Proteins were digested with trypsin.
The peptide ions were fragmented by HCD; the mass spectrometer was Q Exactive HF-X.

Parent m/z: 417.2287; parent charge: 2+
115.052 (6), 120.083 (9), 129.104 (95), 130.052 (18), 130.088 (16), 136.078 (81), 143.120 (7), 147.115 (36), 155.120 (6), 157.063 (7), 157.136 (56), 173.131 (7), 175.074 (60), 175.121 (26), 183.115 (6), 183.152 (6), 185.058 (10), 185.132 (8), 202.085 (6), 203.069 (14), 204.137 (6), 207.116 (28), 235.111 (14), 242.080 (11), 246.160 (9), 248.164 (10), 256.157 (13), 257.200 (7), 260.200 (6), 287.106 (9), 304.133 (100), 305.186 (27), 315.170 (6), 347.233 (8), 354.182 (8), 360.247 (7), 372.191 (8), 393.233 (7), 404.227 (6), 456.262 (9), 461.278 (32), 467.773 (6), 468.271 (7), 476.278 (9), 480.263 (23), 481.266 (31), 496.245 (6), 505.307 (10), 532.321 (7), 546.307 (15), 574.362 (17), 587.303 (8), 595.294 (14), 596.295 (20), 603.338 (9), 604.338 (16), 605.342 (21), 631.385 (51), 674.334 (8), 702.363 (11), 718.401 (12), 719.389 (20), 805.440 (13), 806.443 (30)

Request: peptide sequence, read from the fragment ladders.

The 2+ precursor at m/z 417.2287 corresponds to a neutral mass of 832.443 Da.

Starting from water plus a proton (19.018), the y series reads from the C-terminus:
y1 147.115: +128.097 = K
y2 260.200: +113.085 = L/I
y3 347.233: +87.033 = S
y4 461.278: +114.045 = N
y5 574.362: +113.084 = L/I
y6 631.385: +57.023 = G
Gap between the last y ion and the whole peptide (MH+): 202.07 = a gap consistent with A + M, or C + V, or D + S

Combined: [202.07]GLNSLK. These steps give only the mass of each gap. L is written for L/I.

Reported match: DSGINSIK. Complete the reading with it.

DS accounts for the 202.07 gap (calc. 202.059).
Whole peptide: calculated 832.429 Da, measured 832.443.

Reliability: 99%
Peaks accounted for: 129.104 y1-18, 175.074 a2, 631.385 y6, 147.115 y1, 461.278 y4, 574.362 y5, 130.088 y1-17, 203.069 b2, 242.080 b3-18, 185.058 b2-18, 372.191 internal-SGIN, 347.233 y3, 260.200 y2, 315.170 internal-INS